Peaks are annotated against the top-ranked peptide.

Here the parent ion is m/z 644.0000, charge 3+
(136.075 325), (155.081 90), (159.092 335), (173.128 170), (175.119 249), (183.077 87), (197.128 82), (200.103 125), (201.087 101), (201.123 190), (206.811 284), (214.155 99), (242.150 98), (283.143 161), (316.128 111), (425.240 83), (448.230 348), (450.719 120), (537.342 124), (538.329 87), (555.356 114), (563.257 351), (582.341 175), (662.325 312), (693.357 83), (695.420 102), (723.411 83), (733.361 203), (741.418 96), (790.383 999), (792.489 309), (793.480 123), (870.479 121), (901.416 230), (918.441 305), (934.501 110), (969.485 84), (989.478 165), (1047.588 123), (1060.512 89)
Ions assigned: 175.119 y1 +R, 448.230 y3 +SW, 563.257 y4 +D, 662.325 y5 +V, 733.361 y6 +A, 790.383 y7 +G, 918.441 y8 +Q, 989.478 y9 +A, 1060.512 y10 +A, 242.150 b2 +QL, 870.479 b7, 901.416 y8-NH3, 450.719 y8-H2O²⁺, 425.240 b4-NH3, 537.342 b5-H2O, 723.411 b6-H2O, 214.155 a2, 173.128 internal LS-CO, 183.077 internal EA-H2O, 200.103 internal AQ, 201.087 internal EA, 201.123 internal LS, 316.128 internal WE, 159.092 imm(W)
Candidates:
1. QLSLLWEAAQGAVDSWR, 99%
Mods: none | Calculated mass: 1928.9745 Da | Bond coverage: 10 of 16 | Protein match: Nesprin-2 (SYNE2, Q8WXH0) | Location: 6637-6653 | Protein's organism: Homo sapiens | Measured neutral mass: 1928.978 Da | Order not shown by the fragments: Q1-L2, S3-E7, S15-W16

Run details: The sample derives from Homo sapiens. Sample conditions: strain: OVISE; material: cultured cells; genotype: ARID1A mutant with tet-inducible wild-type ARID1A; treatment: doxycycline (ARID1A induction); dose: 1 µg/ml; time: 96 h; medium: RPMI 1640 with 10% fetal calf serum. The protein sample was treated with trypsin for digestion. Fragment ions were generated by HCD.